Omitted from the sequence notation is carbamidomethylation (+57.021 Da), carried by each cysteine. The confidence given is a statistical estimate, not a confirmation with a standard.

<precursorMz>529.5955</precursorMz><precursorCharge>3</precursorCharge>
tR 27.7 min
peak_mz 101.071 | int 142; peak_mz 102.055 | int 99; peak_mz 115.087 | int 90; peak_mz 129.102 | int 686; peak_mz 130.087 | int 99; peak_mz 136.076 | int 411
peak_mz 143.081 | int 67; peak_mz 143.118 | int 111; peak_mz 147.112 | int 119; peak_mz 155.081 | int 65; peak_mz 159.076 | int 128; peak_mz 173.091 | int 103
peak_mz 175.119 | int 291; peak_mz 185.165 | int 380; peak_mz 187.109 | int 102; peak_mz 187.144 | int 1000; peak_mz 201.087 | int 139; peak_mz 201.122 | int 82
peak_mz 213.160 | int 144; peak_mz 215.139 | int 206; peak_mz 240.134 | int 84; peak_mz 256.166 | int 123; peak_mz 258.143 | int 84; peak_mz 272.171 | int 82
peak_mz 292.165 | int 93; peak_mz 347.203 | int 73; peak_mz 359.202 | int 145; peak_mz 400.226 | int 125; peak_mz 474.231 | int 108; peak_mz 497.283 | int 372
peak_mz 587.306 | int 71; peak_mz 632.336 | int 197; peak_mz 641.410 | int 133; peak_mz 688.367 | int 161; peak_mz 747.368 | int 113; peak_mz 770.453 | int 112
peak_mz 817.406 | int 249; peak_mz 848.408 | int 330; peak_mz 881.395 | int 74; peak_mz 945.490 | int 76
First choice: TLEAYKETIDTM[+15.9949]R, probability 90%
Modifications: oxidation on M12; Calculated monoisotopic mass: 1585.7658 Da; Share of listed intensity explained: 38%; Cleavages seen: 3 of 12; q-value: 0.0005; Organism: Phaeodactylum tricornutum; Measured neutral mass: 1585.765 Da
Matched peaks: 175.119 is y1+; 881.395 is y7+; 215.139 is b2+; 359.202 is y3-CH4SO+; 474.231 is y4-CH4SO+; 688.367 is b6-H2O+; 817.406 is b7-H2O+; 187.144 is a2+; 102.055 is imm. E; 136.076 is imm. Y

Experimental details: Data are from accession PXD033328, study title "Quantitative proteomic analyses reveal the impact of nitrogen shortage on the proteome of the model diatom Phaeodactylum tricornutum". The sample originates from Phaeodactylum tricornutum. Conditions of this sample: strain: Pt1 CCMP2561; material: cells; time: 7 days. Enzymatic digestion was performed using trypsin. Note that the data were acquired on Q Exactive HF with HCD fragmentation.